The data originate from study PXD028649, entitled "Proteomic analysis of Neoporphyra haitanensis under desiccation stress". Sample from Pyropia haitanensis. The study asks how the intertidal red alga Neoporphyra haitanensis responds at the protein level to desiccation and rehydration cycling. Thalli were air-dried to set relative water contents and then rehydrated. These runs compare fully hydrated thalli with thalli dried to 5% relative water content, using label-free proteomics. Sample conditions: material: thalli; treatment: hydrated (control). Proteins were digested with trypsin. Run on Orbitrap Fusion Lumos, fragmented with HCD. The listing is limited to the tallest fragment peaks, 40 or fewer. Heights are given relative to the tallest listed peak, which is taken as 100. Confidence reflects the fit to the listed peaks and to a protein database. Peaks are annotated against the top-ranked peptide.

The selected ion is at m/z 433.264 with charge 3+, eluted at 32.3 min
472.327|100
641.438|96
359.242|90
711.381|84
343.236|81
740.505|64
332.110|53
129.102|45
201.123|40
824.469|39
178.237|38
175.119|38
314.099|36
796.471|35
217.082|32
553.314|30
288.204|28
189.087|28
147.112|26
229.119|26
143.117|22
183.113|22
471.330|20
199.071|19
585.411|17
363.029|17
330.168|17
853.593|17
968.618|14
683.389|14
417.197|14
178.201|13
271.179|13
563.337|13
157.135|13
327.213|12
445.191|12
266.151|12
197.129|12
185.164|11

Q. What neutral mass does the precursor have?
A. 1296.770 Da; that is (m/z − 1.00728) times 3.

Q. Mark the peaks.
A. 147.112 y1+, 343.236 y3+, 471.330 y4+, 641.438 y6+, 740.505 y7+, 853.593 y8+, 968.618 y9+, 229.119 b2+, 330.168 b3+, 445.191 b4+, 129.102 y1-H2O+, 201.123 a2+, 417.197 a4+, 314.099 int DTD-H2O, 332.110 int DTD

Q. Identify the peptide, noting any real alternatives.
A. LDTDLVGLKPVK
Confidence in the match: very high, 99%

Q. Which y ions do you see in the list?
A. y1, y3, y4, y6, y7, y8 and y9.

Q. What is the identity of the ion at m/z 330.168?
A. Identity of m/z 330.168: b3+ - the first 3 residues (LDT), charge 1+.

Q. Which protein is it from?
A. Uncharacterized protein (I4F81_003490, A0ACC3BT72, Pyropia yezoensis), residues 117 to 128.

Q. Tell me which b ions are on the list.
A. b2, b3 and b4.